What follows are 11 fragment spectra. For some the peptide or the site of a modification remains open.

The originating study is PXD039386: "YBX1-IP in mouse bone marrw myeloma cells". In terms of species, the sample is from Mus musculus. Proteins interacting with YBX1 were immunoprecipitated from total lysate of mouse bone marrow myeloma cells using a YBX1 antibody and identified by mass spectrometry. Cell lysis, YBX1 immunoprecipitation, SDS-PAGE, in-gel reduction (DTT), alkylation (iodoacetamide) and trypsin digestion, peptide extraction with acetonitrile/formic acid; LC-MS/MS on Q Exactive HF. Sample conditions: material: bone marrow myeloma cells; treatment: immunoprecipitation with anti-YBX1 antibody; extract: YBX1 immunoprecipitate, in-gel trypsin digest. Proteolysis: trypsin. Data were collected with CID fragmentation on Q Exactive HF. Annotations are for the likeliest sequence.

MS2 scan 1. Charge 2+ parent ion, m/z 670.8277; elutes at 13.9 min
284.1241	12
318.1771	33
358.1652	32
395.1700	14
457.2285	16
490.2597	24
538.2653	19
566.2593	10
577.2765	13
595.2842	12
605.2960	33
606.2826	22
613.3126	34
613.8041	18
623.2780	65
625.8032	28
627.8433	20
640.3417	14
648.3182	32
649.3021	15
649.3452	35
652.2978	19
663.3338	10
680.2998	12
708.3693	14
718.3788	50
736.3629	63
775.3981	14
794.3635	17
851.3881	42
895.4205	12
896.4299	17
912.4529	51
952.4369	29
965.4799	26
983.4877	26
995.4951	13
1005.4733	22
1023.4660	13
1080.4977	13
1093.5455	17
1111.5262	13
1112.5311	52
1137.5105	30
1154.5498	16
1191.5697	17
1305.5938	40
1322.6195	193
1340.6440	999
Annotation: y7 = 775.3981 | y8 = 912.4529 | y9 = 983.4877 | y10 = 1112.5311 | y11^2 = 613.3126 | b3 = 358.1652 | b5 = 566.2593 | b7 = 794.3635 | b8 = 895.4205 | b10 = 1080.4977 | y9-H2O = 965.4799 | b11-NH3 = 1191.5697 | a5 = 538.2653 | prec = 1340.6440
Leading candidate: DLEAHIDTANKN, probability 90%
Elemental formula: C55H89N17O22; Precursor mass error: +3.0 ppm; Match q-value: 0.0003; Taxon: Mus musculus

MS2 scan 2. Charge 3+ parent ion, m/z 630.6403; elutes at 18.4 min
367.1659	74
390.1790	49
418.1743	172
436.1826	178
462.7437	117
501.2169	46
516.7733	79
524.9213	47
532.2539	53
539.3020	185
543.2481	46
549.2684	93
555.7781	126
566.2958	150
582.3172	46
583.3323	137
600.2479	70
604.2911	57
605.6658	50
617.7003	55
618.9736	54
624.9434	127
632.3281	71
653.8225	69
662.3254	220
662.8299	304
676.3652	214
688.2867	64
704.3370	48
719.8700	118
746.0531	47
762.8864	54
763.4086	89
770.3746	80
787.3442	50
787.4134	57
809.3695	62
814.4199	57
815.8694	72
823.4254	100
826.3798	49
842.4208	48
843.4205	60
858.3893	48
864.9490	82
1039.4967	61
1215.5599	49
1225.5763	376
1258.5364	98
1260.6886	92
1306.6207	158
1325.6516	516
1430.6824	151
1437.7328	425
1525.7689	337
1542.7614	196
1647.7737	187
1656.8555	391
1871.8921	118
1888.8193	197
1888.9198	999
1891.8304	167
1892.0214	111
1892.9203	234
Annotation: y4 = 539.3020 | y5 = 676.3652 | y6 = 823.4254 | y7^2 = 462.7437 | y8 = 1039.4967 | y9^2 = 555.7781 | y10 = 1225.5763 | y11^2 = 662.8299 | y12 = 1437.7328 | y13^2 = 762.8864 | b6 = 566.2958 | y10-H2O^2 = 604.2911 | y11-H2O = 1306.6207 | y11-H2O^2 = 653.8225 | y15-NH3 = 1647.7737 | b5-NH3 = 436.1826 | b6-NH3 = 549.2684
Leading candidate: QPGT[Dehydrated]SLVDADTFHHQVR, probability 70% / QPGTS[Dehydrated]LVDADTFHHQVR, probability 15% / something else, probability 15%
Taxon: Mus musculus

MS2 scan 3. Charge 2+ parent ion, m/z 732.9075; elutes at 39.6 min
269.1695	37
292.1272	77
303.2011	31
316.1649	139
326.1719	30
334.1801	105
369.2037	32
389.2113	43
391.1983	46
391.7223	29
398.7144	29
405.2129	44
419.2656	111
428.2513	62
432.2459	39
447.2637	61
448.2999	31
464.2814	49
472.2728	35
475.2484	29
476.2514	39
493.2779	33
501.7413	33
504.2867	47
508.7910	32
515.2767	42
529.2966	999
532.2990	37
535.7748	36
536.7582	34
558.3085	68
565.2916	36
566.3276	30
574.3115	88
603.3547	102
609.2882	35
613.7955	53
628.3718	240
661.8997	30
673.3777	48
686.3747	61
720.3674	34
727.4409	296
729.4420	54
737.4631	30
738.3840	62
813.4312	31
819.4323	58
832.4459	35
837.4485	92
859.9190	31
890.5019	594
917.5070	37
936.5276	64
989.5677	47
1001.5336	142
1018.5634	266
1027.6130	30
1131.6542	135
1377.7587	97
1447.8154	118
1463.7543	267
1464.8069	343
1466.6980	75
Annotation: y3 = 432.2459 | y4 = 529.2966 | y5 = 628.3718 | y6 = 727.4409 | y7 = 890.5019 | y8 = 1018.5634 | y9 = 1131.6542 | y9^2 = 566.3276 | b3 = 334.1801 | b4 = 447.2637 | b6 = 738.3840 | b7 = 837.4485 | b8 = 936.5276 | y8-NH3 = 1001.5336 | b3-H2O = 316.1649 | b6-H2O = 720.3674 | b7-H2O = 819.4323 | a4 = 419.2656 | internal QYV = 391.1983 | internal LQY = 405.2129 | internal SVLQ = 428.2513 | internal VLQY = 504.2867
Leading candidate: FSVLQYVVPE[Carbamidomethyl]VK, probability 40% / FSVLQYVVPEVK[Carbamidomethyl], probability 30% / something else, probability 30%

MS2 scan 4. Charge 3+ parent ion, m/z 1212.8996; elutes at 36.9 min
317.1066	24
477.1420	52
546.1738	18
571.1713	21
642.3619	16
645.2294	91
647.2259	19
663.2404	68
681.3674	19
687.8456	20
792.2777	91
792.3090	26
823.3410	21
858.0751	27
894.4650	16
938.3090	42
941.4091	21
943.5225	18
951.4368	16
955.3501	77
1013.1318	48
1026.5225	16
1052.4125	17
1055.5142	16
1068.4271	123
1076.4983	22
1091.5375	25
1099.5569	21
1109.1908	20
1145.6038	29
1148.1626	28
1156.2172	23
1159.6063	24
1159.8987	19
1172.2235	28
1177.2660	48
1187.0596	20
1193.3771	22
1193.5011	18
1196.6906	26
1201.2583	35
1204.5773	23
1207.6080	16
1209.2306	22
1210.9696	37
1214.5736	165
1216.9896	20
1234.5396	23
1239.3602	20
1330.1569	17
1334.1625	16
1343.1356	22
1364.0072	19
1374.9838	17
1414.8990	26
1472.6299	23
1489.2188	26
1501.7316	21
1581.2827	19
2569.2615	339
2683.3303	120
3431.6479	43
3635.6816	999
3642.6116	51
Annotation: y13^2 = 687.8456 | y17^2 = 894.4650 | y19^2 = 1026.5225 | y24 = 2569.2615 | b3 = 317.1066 | b4 = 477.1420 | b6 = 663.2404 | b7 = 792.2777 | b8 = 955.3501 | b9 = 1068.4271 | b6-H2O = 645.2294
Leading candidate: [Carbamidomethyl]-DGSC[Carbamidomethyl]SVEYIPYEAGTYSLNVTYGGHQVPGSPFK, probability 35% / something else, probability 65%

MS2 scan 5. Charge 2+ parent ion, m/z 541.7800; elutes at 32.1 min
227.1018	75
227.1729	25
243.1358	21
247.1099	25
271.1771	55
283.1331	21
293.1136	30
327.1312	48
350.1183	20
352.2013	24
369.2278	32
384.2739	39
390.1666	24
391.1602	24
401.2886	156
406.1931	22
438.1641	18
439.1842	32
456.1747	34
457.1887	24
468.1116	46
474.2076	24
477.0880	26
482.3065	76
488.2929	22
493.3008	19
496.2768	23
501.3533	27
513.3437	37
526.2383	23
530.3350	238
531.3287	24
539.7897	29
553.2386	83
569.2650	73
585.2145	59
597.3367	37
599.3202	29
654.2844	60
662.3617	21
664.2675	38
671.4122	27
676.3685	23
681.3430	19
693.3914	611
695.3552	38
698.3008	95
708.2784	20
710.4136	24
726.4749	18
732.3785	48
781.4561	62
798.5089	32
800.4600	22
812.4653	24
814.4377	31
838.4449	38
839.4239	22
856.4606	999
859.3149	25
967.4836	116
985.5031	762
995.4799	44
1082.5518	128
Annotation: y3 = 401.2886 | y4 = 530.3350 | y5 = 693.3914 | y6 = 856.4606 | y7 = 985.5031 | b2 = 227.1018 | b3 = 390.1666 | b4 = 553.2386 | y2-NH3 = 271.1771 | y5-NH3 = 676.3685 | y6-H2O = 838.4449 | y6-NH3 = 839.4239 | y7-H2O = 967.4836 | b5-H2O = 664.2675 | prec = 1082.5518 | internal EL = 243.1358 | internal EY = 293.1136 | internal EYY-H2O = 438.1641 | internal EYY = 456.1747 | internal YYEL = 569.2650
Leading candidate: PEYYELIR, probability 99%
Elemental formula: C51H75N11O15; Precursor mass error: +1.0 ppm; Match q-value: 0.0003

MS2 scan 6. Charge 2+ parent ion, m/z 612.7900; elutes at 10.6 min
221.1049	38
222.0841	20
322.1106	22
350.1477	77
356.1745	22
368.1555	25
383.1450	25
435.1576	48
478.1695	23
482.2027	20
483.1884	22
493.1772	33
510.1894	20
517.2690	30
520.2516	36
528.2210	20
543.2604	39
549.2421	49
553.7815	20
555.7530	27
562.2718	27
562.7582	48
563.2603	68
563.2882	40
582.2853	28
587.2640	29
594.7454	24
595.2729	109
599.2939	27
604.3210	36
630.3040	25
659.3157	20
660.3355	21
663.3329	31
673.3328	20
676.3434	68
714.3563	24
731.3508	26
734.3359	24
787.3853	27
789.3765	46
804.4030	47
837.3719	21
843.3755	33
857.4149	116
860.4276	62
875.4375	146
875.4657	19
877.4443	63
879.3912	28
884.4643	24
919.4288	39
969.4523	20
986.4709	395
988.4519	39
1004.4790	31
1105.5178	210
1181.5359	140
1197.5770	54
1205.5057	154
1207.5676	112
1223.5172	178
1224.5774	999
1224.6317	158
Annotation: y4 = 563.2603 | y5 = 676.3434 | y6 = 804.4030 | y7 = 875.4375 | y8 = 986.4709 | y9^2 = 562.2718 | b3 = 350.1477 | b5 = 549.2421 | b8 = 919.4288 | y5-NH3 = 659.3157 | y8-NH3 = 969.4523 | y9-H2O = 1105.5178 | b2-H2O = 221.1049 | prec = 1224.5774
Leading candidate: THE[Dehydrated]AQIQEMR, probability 90%
Elemental formula: C50H81N17O17S; Precursor mass error: -5.1 ppm; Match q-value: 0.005; Taxon: Mus musculus

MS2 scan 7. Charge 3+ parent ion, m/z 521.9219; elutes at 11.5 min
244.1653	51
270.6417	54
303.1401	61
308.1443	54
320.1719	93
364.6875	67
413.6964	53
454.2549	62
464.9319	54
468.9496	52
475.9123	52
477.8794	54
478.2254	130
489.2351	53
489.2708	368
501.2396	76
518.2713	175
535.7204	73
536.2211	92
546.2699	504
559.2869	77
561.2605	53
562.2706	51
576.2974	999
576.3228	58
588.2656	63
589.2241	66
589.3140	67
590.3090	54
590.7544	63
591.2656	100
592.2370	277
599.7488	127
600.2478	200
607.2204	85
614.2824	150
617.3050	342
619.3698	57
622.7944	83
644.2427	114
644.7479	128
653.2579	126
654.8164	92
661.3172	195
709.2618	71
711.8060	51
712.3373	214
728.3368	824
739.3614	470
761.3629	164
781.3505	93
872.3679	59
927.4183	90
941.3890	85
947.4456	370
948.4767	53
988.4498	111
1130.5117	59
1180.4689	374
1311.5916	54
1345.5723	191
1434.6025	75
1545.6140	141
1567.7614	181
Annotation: y2 = 244.1653 | y5 = 489.2708 | y6 = 576.2974 | y7 = 739.3614 | y9 = 947.4456 | y12^2 = 622.7944 | b2 = 320.1719 | b4 = 546.2699 | b5 = 617.3050 | b6 = 728.3368 | b8 = 988.4498 | y11-NH3 = 1130.5117 | y12-NH3^2 = 614.2824 | a4 = 518.2713 | a5 = 589.3140
Leading candidate: YRPEAQ[Ammonia-loss]PYSSTGPK, probability 75% / something else, probability 25%

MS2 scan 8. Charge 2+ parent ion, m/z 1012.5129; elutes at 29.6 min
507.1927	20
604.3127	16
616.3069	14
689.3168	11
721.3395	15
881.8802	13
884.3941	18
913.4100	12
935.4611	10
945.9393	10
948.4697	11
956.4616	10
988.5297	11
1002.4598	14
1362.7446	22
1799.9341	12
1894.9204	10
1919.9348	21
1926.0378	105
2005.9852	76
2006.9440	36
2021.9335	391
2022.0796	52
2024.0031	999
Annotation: y5 = 604.3127 | y9 = 988.5297 | y18^2 = 948.4697 | b9 = 935.4611 | prec = 2024.0031
Leading candidate: KGLAS[Phospho]PTSITPISSPLC[Carbamidomethyl]SK, probability 30% / KGLASPTS[Phospho]ITPISSPLC[Carbamidomethyl]SK, probability 15% / something else, probability 55%

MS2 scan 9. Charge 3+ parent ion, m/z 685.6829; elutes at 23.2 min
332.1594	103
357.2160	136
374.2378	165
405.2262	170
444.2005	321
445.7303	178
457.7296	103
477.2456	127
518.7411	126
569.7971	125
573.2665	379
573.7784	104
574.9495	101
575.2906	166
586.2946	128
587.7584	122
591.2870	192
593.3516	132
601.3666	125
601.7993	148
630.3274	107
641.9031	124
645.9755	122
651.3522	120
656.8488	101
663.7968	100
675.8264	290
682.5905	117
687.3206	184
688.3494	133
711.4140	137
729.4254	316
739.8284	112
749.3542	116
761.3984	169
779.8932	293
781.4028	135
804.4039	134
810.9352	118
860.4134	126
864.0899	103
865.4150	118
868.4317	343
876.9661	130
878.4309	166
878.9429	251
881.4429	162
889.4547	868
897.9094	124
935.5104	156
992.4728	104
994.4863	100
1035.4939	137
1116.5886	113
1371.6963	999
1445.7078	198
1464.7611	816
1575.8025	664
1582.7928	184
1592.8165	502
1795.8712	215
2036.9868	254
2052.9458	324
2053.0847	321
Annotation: y3 = 374.2378 | y5 = 601.3666 | y6 = 729.4254 | y7 = 889.4547 | y9 = 1116.5886 | y10^2 = 651.3522 | y11 = 1464.7611 | y12 = 1592.8165 | y3-NH3 = 357.2160 | y12-NH3 = 1575.8025 | b5-H2O = 573.2665 | b8-H2O = 1035.4939 | b8-NH3^2 = 518.7411 | internal QYK[Carbamidomethyl] = 477.2456 | internal QYK[Carbamidomethyl]N = 591.2870
Leading candidate: EGLYQYK[Carbamidomethyl]NIC[Carbamidomethyl]QQVNIK, probability 90%
Elemental formula: C90H143N25O28S; Precursor mass error: +0.7 ppm; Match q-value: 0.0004; Taxon: Mus musculus

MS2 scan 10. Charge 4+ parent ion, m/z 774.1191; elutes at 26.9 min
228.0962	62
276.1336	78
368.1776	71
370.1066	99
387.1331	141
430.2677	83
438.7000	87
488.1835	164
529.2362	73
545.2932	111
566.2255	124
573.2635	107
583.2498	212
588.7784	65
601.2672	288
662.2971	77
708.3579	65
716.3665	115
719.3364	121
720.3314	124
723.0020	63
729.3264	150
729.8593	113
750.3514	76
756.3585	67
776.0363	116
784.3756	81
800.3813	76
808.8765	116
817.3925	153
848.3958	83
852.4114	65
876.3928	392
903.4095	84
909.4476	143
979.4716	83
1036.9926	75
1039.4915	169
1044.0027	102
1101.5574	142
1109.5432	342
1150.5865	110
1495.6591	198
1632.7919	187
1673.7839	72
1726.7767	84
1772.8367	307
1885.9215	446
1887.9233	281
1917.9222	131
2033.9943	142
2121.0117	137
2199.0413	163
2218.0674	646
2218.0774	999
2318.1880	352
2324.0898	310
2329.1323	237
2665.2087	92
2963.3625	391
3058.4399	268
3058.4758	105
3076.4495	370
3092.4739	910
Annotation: -
Leading candidate: not identified

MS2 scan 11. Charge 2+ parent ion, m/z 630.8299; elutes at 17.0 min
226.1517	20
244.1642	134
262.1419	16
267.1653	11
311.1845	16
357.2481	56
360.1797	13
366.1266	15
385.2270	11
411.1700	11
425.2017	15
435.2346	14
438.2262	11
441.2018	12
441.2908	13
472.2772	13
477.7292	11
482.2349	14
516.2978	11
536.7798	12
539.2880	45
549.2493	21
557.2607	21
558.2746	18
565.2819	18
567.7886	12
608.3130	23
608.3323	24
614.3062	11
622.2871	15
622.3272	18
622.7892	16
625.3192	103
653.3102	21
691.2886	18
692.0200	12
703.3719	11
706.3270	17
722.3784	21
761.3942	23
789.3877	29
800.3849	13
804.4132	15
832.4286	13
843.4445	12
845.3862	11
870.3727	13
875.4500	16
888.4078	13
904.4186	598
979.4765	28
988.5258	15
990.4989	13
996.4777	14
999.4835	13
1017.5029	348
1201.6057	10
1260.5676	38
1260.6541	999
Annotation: y2 = 244.1642 | y3 = 357.2481 | y4 = 472.2772 | y6 = 722.3784 | b2 = 311.1845 | b4 = 539.2880 | b6 = 789.3877 | b7 = 904.4186 | b8 = 1017.5029 | b5-H2O = 608.3130 | b8-H2O = 999.4835 | a6 = 761.3942 | prec-NH3^2 = 622.3272 | prec = 1260.6541
Leading candidate: [Carbamidomethyl]-RPIDSYDLPK, probability 55% / RPID[Carbamidomethyl]SYDLPK, probability 5% / something else, probability 40%